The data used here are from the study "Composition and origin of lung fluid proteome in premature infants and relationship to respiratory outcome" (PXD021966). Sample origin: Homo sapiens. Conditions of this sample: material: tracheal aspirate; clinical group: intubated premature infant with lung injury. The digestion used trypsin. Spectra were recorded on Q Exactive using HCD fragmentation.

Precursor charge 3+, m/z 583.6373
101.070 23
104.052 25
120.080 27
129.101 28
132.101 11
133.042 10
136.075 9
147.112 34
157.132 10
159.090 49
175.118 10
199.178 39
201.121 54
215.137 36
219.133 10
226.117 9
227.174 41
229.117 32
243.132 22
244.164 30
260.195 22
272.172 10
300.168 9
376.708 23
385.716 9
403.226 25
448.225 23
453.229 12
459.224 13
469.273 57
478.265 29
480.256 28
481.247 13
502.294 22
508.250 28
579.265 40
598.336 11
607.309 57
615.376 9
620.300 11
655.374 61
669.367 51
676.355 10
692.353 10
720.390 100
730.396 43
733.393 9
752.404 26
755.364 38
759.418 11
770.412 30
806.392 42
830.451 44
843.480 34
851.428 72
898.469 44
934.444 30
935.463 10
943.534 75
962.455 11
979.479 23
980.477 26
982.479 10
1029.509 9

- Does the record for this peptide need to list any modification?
  Yes, the peptide bears carbamidomethylation on C5.

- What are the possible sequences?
  1. KPVIC[Carbamidomethyl]ATQMLESMIK | 0.99

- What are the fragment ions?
  - y6, 720.390
- y7, 851.428
- y5, 607.309
- b6, 669.367
- b8, 898.469
- y1, 147.112
- b7, 770.412
- y4, 478.265
- y1-H2O, 129.101
- b7-H2O, 752.404
- y8 13C, 980.477
- immonium M, 104.052
- y8, 979.479
- b7-H2O(2+), 376.708
- immonium Q, 101.070
- y2, 260.195
- y8-H2O(2+), 481.247
- b5, 598.336
- y8-NH3, 962.455
- immonium C(cam), 133.042
- b7(2+), 385.716
- b9, 1029.509

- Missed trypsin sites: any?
  It has none.